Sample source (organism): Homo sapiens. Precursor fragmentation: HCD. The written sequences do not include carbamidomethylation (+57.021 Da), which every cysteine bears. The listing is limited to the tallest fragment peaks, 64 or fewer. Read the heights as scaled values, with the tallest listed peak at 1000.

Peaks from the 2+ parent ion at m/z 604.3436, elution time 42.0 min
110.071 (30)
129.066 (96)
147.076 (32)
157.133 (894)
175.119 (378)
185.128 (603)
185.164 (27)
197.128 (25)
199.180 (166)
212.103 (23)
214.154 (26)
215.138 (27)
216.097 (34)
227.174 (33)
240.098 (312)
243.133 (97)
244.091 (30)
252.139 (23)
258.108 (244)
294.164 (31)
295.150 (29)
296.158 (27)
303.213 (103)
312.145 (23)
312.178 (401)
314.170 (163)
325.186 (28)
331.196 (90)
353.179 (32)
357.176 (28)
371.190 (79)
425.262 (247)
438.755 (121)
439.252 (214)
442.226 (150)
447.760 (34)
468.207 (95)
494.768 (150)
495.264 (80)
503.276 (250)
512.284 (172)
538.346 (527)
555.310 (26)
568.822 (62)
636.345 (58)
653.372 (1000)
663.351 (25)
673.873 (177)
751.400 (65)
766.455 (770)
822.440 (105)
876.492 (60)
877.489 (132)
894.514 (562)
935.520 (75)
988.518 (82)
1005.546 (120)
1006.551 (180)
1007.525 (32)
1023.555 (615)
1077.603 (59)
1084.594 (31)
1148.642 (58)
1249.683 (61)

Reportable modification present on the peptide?
No, nothing to report.

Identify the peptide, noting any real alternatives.
#1 ALEQIDLIHR: near certain

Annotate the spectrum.
175.119 -> y1; 312.178 -> y2; 425.262 -> y3; 538.346 -> y4; 653.372 -> y5; 766.455 -> y6; 894.514 -> y7; 447.760 -> y7^2+; 1023.555 -> y8; 512.284 -> y8^2+; 568.822 -> y9^2+; 185.128 -> b2; 314.170 -> b3; 442.226 -> b4; 555.310 -> b5; 295.150 -> y2-17; 636.345 -> y5-17; 877.489 -> y7-17; 438.755 -> y7-18^2+; 439.252 -> y7-17^2+; 1005.546 -> y8-18; 503.276 -> y8-18^2+; 296.158 -> b3-18; 157.133 -> a2; 199.180 -> int(LI-28); 215.138 -> int(LE-28); 227.174 -> int(LI); 240.098 -> int(EQ-18); 243.133 -> int(LE); 258.108 -> int(EQ); 353.179 -> int(LEQ-18); 357.176 -> int(QID); 371.190 -> int(LEQ); 110.071 -> immonium H

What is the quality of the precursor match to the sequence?
A theoretical m/z of 604.3433 puts the error at +0.5 ppm.

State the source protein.
Dipeptidase 3 (DPEP3, Q9H4B8), residues 157 to 166.

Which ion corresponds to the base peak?
The peak at m/z 653.372 belongs to y5, i.e. the last 5 residues (DLIHR), charge 1+.